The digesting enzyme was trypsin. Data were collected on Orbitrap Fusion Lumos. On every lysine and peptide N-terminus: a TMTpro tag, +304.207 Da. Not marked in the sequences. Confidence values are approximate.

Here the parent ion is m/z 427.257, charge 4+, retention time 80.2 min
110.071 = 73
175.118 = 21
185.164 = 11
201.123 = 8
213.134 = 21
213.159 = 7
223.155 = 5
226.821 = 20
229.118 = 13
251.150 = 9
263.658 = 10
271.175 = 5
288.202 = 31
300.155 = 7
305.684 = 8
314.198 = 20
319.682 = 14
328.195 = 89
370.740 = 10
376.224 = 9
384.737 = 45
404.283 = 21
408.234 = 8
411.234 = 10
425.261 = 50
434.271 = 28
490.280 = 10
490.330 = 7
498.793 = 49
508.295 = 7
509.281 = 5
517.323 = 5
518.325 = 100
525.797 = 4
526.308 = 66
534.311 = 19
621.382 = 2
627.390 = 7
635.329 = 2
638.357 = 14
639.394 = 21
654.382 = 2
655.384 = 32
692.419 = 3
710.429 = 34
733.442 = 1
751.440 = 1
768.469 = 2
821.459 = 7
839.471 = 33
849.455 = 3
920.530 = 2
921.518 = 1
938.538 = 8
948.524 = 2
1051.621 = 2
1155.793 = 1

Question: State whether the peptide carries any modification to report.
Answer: The answer is no.

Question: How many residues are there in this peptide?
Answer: Length: 12 residues.

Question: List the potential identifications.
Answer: VNHLVEALTHLR [0.99]

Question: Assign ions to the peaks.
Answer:
110.071	H immonium
175.118	y1
185.164	int LV-CO
201.123	int VE-CO
213.134	y3^2+
213.159	int LV
223.155	int HL-CO
229.118	int VE
251.150	int HL
263.658	y4^2+
271.175	y2-NH3
288.202	y2
300.155	int VEA
319.682	b3-NH3^2+
328.195	b3^2+
376.224	b4-NH3^2+
384.737	b4^2+
404.283	b1
408.234	y3-NH3
411.234	y7-H2O^2+
425.261	y3
434.271	b5^2+
490.280	b6-NH3^2+
490.330	a2
498.793	b6^2+
508.295	y4-H2O
509.281	y4-NH3
518.325	b2
525.797	b7-NH3^2+
526.308	y4
534.311	b7^2+
621.382	y5-H2O
627.390	a3
638.357	b3-NH3
639.394	y5
655.384	b3
692.419	y6-H2O
710.429	y6
751.440	b4-NH3
768.469	b4
821.459	y7-H2O
839.471	y7
920.530	y8-H2O
921.518	y8-NH3
938.538	y8
1051.621	y9

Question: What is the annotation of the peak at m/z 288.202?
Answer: Identity of m/z 288.202: y2 - the last 2 residues (LR), charge 1+.

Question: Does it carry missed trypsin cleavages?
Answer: No, none.